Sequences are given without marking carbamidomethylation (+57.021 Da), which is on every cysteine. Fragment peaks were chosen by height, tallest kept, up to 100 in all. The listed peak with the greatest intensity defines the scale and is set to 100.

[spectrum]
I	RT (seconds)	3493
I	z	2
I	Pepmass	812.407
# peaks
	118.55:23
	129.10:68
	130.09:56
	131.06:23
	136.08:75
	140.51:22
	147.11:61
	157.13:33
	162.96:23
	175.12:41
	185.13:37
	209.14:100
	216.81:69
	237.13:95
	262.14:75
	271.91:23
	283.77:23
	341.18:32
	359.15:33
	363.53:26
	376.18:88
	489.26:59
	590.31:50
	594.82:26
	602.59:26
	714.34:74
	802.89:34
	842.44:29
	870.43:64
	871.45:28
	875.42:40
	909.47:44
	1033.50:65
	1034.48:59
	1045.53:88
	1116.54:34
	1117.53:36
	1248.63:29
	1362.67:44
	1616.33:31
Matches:
1. [+43.0058]-LRTEGDGVYTLNDK (35%)
Fragment matches:
* 129.10 = a1
* 130.09 = y1-NH3
* 136.08 = Imm-Y
* 147.11 = y1
* 262.14 = y2
* 359.15 = y3-NH3
* 376.18 = y3
* 489.26 = y4
* 590.31 = y5
* 909.47 = y8
* 1034.48 = b9
* 1117.53 = b10-H2O
* 1248.63 = b11
* 1362.67 = b12

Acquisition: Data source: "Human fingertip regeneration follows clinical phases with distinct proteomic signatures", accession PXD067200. The sample was taken from Homo sapiens. Wound fluid proteins separated by gel; gel regions excised, reduced, alkylated, in-gel trypsin digested; retention time peptide standards spiked; nano-LC with trap column, 90 min gradient; Q Exactive HF data-dependent acquisition, label-free. Sample details: material: wound fluid; clinical group: fingertip amputation wound; treatment: silicone finger cap. Protease used: trypsin. Measurements were performed with Q Exactive HF as the instrument.